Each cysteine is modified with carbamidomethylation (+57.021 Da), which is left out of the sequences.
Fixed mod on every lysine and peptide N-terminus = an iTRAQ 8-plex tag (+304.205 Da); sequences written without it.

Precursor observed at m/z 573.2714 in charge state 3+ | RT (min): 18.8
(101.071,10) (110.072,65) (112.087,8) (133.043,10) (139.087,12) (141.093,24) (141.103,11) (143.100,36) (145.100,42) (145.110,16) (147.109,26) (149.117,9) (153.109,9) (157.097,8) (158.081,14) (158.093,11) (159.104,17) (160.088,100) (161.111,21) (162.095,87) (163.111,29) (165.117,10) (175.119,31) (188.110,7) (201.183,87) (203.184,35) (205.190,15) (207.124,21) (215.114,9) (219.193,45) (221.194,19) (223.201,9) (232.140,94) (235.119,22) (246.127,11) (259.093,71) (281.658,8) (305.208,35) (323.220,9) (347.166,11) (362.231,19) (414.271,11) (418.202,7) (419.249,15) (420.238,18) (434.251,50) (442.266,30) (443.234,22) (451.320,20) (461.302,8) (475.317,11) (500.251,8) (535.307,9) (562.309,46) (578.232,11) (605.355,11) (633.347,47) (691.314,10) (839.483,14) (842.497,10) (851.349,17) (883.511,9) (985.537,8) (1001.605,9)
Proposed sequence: EQAPHCICAN(+0.98)GR
ID confidence: 99%
Other candidates: none
Modified residues: deamidation on N10
Elemental formula: C62[13C]7H112N23[15N]O23S2
Monoisotopic mass: 1716.7979 Da
Precursor error: -3.2 ppm
Matched intensity: 29%
Bond coverage: 10 of 11
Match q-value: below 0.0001
Protein match: Alpha-2-macroglobulin (A2M, P01023)
Location: 842-853
Organism: Homo sapiens
Annotation:
(101.071,10) [immonium Q] (110.072,65) [immonium H] (112.087,8) [immonium R-NH3] (133.043,10) [immonium C(cam)] (139.087,12) [?] (141.093,24) [?] (141.103,11) [?] (143.100,36) [?] (145.100,42) [?] (145.110,16) [?] (147.109,26) [?] (149.117,9) [?] (153.109,9) [?] (157.097,8) [?] (158.081,14) [?] (158.093,11) [y1-NH3] (159.104,17) [?] (160.088,100) [?] (161.111,21) [?] (162.095,87) [?] (163.111,29) [?] (165.117,10) [?] (175.119,31) [y1] (188.110,7) [?] (201.183,87) [?] (203.184,35) [?] (205.190,15) [?] (207.124,21) [?] (215.114,9) [y2-NH3] (219.193,45) [?] (221.194,19) [?] (223.201,9) [?] (232.140,94) [y2] (235.119,22) [?] (246.127,11) [?] (259.093,71) [?] (281.658,8) [?] (305.208,35) [?] (323.220,9) [?] (347.166,11) [y3] (362.231,19) [?] (414.271,11) [?] (418.202,7) [y4] (419.249,15) [?] (420.238,18) [?] (434.251,50) [b1] (442.266,30) [?] (443.234,22) [?] (451.320,20) [?] (461.302,8) [?] (475.317,11) [?] (500.251,8) [?] (535.307,9) [?] (562.309,46) [b2] (578.232,11) [y5] (605.355,11) [a3] (633.347,47) [b3] (691.314,10) [y6] (839.483,14) [?] (842.497,10) [?] (851.349,17) [y7] (883.511,9) [?] (985.537,8) [?] (1001.605,9) [?]

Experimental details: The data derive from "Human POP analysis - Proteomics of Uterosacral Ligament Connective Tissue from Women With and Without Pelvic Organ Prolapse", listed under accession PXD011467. In terms of species, the sample is from Homo sapiens. Experimental condition: material: uterosacral ligament connective tissue. Protease: trypsin. Acquired on Q Exactive.